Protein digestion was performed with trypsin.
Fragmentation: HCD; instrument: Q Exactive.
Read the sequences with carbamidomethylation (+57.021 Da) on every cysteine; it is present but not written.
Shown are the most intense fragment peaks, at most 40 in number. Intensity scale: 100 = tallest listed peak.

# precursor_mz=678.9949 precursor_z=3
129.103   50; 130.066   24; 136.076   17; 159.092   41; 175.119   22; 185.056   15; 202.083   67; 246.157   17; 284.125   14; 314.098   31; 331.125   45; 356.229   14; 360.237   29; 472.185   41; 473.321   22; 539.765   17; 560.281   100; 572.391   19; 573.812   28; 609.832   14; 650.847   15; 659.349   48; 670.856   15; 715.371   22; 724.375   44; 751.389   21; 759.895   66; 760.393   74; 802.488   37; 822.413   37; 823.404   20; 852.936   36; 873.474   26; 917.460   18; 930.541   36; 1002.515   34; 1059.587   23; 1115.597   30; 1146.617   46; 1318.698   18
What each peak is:
m/z 175.12: y1
m/z 360.24: y3
m/z 473.32: y4
m/z 572.39: y5
m/z 802.49: y7
m/z 930.54: y8
m/z 1059.59: y9
m/z 1146.62: y10
m/z 573.81: y10++
m/z 1318.70: y12
m/z 724.38: y13++
m/z 759.90: y14++
m/z 852.94: y15++
m/z 917.46: y16++
m/z 202.08: b2
m/z 331.13: b3
m/z 650.85: y12-H2O++
m/z 715.37: y13-H2O++
m/z 751.39: y14-NH3++
m/z 185.06: b2-NH3
m/z 314.10: b3-NH3
m/z 159.09: imm(W)
m/z 760.39: y14++ 13C
Candidate sequences:
1) SNEWAETASEQTEVLGKR	almost certain, 99%
PTMs: none
Calculated monoisotopic mass: 2033.9654 Da
Matched intensity: 60%
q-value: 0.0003
Measured neutral mass: 2033.963 Da